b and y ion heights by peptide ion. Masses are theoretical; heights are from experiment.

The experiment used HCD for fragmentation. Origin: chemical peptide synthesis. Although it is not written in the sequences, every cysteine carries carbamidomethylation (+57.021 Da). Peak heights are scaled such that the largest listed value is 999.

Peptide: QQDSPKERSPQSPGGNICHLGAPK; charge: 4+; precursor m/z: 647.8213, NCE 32
782.3978 999 [y7+];
244.1656 962 [y2+];
622.3671 629 [y6+];
372.2242 481 [y4+];
778.0536 426 [y22+++];
485.3082 407 [y5+];
610.8138 407 [y12++];
847.3981 407 [b16++];
710.7006 333 [y20+++];
391.7025 240 [y7++];
739.7113 204 [y21+++];
147.1128 185 [y1+];
311.6872 185 [y6++];
448.2446 185 [y8++];
257.1244 166 [b2+];
654.3299 166 [y13++];
533.7767 148 [y10++];
758.6942 148 [b21+++];
790.3766 130 [b15++];
315.2027 111 [y3+];
903.9401 111 [b17++];
1220.6205 92 [y12+];
577.2834 74 [b10++];
635.6514 74 [y18+++];
701.9924 74 [b19+++];
766.8856 74 [y15++];
983.9554 74 [b18++];
1123.5677 74 [y11+];
505.2660 55 [y9++];
592.6371 55 [y17+++];
684.8287 55 [b12++];
814.7241 55 [b23+++];
372.1514 37 [b3+];
407.5450 37 [y12+++];
459.1834 37 [b4+];
489.2392 37 [b13+++];
511.5928 37 [y15+++];
562.2875 37 [y11++];
565.2678 37 [b16+++];
641.3127 37 [b11++];
678.3497 37 [y19+++];
718.3592 37 [y14++];
820.7398 37 [y23+++];
952.9734 37 [y18++];
1009.5248 37 [y9+];
1065.5472 37 [y20++];
1066.5463 37 [y10+];
602.9625 19 [b17+++];
761.8658 19 [b14++];
810.4016 19 [y16++];
813.3737 19 [b7+]

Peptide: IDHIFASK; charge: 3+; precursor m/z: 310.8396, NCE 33
366.1772 999 [b3+];
234.1448 729 [y2+];
147.1128 669 [y1+];
305.1819 420 [y3+];
452.2504 330 [y4+];
565.3344 190 [y5+];
351.7003 100 [y6++];
409.2138 70 [y7++];
479.2613 20 [b4+];
240.1343 10 [b4++];
626.3297 10 [b5+]

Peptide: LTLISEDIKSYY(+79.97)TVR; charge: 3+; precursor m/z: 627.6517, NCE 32
720.8240 999 [y11++];
833.9080 609 [y13++];
777.3660 599 [y12++];
868.3600 559 [y6+];
215.1390 370 [b2+];
884.4319 280 [y14++];
996.4550 270 [y7+];
555.2732 190 [y8++];
498.7311 120 [y7++];
781.3280 120 [y5+];
612.7867 100 [y9++];
175.1190 90 [y1+];
677.3079 90 [y10++];
618.2647 80 [y4+];
1109.5391 80 [y8+];
1440.6406 80 [y11+];
328.2231 60 [b3+];
1224.5660 60 [y9+];
375.2350 30 [y3+];
1353.6086 20 [y10+];
274.1874 10 [y2+];
441.3072 10 [b4+]

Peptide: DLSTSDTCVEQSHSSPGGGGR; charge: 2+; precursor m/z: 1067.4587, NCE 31
500.2576 999 [y6+];
1155.5138 588 [y12+];
587.2896 490 [y7+];
811.3806 490 [y9+];
898.4126 490 [y10+];
674.3217 431 [y8+];
953.4032 392 [y19++];
758.3339 353 [y15++];
1009.9453 274 [y20++];
1026.4712 274 [y11+];
229.1183 235 [b2+];
1254.5822 235 [y13+];
859.3633 196 [y17++];
1414.6128 196 [y14+];
1515.6605 196 [y15+];
1630.6874 137 [y16+];
1634.6599 118 [b15+];
346.1833 98 [y4+];
720.3046 98 [b7+];
909.8872 98 [y18++]